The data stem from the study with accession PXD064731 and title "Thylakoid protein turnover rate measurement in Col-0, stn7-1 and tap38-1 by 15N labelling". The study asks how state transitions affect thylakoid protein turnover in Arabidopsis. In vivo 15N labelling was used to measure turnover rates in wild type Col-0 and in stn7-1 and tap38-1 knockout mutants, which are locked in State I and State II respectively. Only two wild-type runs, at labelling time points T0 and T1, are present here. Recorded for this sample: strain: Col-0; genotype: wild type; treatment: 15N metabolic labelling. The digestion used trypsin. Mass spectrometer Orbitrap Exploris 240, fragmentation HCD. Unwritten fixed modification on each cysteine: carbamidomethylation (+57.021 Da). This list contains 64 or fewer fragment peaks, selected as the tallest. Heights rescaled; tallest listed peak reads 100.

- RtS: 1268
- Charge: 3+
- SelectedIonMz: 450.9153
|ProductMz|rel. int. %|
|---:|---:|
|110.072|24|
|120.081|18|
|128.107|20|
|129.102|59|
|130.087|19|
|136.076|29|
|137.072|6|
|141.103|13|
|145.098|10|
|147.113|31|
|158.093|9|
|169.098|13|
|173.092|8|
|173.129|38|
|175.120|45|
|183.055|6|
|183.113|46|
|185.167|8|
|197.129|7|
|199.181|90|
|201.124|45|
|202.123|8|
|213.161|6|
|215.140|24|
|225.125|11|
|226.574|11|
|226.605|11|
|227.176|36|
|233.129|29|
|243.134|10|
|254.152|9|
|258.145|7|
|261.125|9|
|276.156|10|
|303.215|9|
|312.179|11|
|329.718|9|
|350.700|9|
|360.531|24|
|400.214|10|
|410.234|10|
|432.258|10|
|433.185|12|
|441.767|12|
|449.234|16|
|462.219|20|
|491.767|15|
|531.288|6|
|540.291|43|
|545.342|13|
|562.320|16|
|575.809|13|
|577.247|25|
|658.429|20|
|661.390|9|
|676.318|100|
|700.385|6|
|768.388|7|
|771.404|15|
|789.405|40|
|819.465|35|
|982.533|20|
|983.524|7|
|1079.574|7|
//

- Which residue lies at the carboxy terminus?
  Arginine, i.e. R.

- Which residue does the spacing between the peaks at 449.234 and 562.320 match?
  The spacing comes out at 113.086. That corresponds to leucine or isoleucine (L/I), residue mass 113.084.

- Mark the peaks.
  175.12 → y1 +R
312.18 → y2 +H
449.23 → y3 +H
225.13 → y3++
562.32 → y4 +L
661.39 → y5 +V
819.47 → y7 +GT
410.23 → y7++
982.53 → y8 +Y
491.77 → y8++
1079.57 → y9 +P
540.29 → y9++
360.53 → y9+++
575.81 → y10++ +A
201.12 → b2 +VT
789.41 → b8
158.09 → y1-NH3
531.29 → y9-H2O++
183.11 → b2-H2O
254.15 → b3-H2O
771.40 → b8-H2O
173.13 → a2
141.10 → internal AP-CO
145.10 → internal TA-CO
169.10 → internal AP
173.09 → internal TA
185.17 → internal VL-CO
213.16 → internal VL
233.13 → internal PY-CO
258.15 → internal GTV
261.13 → internal PY
110.07 → immonium H
136.08 → immonium Y

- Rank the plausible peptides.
    VTAPYGTVLHHR: near certain